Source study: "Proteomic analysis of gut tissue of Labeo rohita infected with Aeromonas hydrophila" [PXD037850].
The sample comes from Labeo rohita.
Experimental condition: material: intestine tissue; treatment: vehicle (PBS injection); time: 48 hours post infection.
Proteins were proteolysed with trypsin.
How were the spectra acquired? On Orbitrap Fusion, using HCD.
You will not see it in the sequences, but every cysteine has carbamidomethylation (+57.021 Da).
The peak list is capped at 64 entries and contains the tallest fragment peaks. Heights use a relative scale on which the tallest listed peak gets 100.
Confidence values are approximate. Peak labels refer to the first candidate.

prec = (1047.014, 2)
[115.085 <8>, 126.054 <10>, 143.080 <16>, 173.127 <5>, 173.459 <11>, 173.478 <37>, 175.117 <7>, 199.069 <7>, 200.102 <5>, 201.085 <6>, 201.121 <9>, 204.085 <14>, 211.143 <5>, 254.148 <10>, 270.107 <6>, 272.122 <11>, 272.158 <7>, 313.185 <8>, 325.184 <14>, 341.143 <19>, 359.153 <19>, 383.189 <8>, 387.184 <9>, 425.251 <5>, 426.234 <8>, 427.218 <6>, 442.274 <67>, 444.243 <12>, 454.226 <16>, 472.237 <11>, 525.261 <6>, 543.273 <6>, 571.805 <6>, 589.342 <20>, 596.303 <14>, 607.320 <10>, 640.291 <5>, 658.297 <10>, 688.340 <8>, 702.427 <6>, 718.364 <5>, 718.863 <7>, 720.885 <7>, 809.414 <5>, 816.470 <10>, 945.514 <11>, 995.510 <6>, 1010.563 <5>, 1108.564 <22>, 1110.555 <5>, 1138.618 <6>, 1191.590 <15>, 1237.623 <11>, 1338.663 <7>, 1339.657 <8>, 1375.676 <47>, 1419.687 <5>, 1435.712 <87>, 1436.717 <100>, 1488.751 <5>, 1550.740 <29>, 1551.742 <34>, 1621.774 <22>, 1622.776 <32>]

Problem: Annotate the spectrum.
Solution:
115.085,a2
143.080,b2
173.127,int(SL-CO)
175.117,y1
201.085,int(AE)
201.121,int(SL)
254.148,int(SLA-H2O)
272.122,b3
272.158,int(SLA)
341.143,b4-H2O
359.153,b4
387.184,int(SLAD)
425.251,y4-NH3
442.274,y4
444.243,a5
454.226,b5-H2O
472.237,b5
525.261,b6-H2O
543.273,b6
589.342,y5
640.291,b7-H2O
658.297,b7
702.427,y6
718.364,y12++
718.863,y12++ isotope
816.470,y7
945.514,y8
1108.564,y9
1237.623,y10
1338.663,y11
1339.657,y11 isotope
1435.712,y12
1436.717,y12 isotope
1550.740,y13
1551.742,y13 isotope
1621.774,y14
1622.776,y14 isotope

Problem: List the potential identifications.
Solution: AAESLADPTEYENLFPGLR (almost certain)